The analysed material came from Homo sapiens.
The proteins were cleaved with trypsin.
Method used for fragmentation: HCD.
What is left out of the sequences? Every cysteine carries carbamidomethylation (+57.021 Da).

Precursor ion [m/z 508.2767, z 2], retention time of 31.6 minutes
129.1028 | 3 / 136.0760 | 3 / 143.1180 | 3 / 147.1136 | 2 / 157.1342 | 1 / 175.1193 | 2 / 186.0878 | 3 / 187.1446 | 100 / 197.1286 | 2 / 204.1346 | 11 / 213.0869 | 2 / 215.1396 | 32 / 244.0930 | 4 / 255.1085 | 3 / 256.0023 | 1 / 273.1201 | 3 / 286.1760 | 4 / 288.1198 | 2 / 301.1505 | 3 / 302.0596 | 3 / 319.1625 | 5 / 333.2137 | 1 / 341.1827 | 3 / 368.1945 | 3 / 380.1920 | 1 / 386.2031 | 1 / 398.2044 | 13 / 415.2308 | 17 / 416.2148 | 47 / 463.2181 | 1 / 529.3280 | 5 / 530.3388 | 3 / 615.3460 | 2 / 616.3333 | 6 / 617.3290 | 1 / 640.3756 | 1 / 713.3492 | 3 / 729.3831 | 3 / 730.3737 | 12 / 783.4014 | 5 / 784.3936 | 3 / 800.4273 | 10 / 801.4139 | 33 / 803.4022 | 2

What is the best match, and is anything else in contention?
  TLANSLPN(+0.98)GK, high, 99%

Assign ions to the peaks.
a(2): 187.1446
y(4): 416.2148
y(8): 801.4139
b(2): 215.1396
y(4)-H2O: 398.2044
y(7): 730.3737
y(2): 204.1346
y(6): 616.3333
y(3): 319.1625
y(8)-H2O: 783.4014
b(3): 286.1760
y(1)-H2O: 129.1028
int. ANS-H2O: 255.1085
int. ANS: 273.1201
y(3)-H2O: 301.1505
y(7)-NH3: 713.3492
y(8)-NH3: 784.3936
int. AN: 186.0878
b(2)-H2O: 197.1286
y(1): 147.1136
int. PN(+0.98): 213.0869
int. LANS: 386.2031

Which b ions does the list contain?
b2 and b3.